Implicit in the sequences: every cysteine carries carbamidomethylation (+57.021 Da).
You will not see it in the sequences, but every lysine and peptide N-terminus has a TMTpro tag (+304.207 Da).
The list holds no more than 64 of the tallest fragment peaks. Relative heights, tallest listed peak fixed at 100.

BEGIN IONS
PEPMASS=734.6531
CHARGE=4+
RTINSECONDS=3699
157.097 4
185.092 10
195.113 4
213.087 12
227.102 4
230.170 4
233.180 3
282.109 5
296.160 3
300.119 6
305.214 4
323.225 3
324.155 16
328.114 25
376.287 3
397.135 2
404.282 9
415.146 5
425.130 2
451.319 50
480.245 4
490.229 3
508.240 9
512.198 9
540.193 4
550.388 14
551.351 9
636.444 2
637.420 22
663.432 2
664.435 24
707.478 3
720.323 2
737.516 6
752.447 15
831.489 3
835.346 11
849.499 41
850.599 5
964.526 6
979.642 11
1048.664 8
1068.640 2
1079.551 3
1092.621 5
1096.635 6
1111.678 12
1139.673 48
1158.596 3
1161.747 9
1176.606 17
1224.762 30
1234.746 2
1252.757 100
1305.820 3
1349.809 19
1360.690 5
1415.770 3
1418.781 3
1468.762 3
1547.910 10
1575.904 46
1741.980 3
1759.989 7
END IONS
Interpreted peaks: 157.10 int(PS-28), 185.09 int(PS), 195.11 int(PP), 213.09 int(PD), 227.10 int(PE), 282.11 int(SPD-18), 300.12 int(SPD), 305.21 cleaved tag, 324.16 int(PPE), 328.11 int(PDD), 415.15 int(SPDD), 451.32 y1, 508.24 int(PPEPS), 512.20 int(PSPDD), 540.19 int(PDDPD), 550.39 y2, 637.42 y3, 737.52 b1, 752.45 y4, 831.49 y5-18, 849.50 y5, 850.60 b2, 964.53 y6, 979.64 b3, 1079.55 y7, 1111.68 a4, 1139.67 b4, 1158.60 y8-18, 1176.61 y8, 1224.76 a5, 1234.75 b5-18, 1252.76 b5, 1349.81 b6, 1360.69 y10, 1547.91 a8, 1575.90 b8, 1741.98 b10-18, 1759.99 b10
Assignment: KLECLPPEPSPDDPDSVK
Estimated probability: 99%
Next best: none in contention
Modified residues: only the fixed ones; Bonds covered: 15 of 17; Precursor neutral mass: 2934.583 Da; Residues whose order the peaks leave open: P7-E8, P9-S10

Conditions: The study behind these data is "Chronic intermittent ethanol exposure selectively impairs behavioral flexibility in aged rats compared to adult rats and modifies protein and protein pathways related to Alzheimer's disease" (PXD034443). Organism of origin: Rattus norvegicus. The sample: material: hippocampus; time: aged (70 weeks old at start); tmt mix: ethanol gavage and water gavage rats; fraction: 23. Proteolytic enzyme: trypsin. The experiment used Q Exactive HF as its mass spectrometer.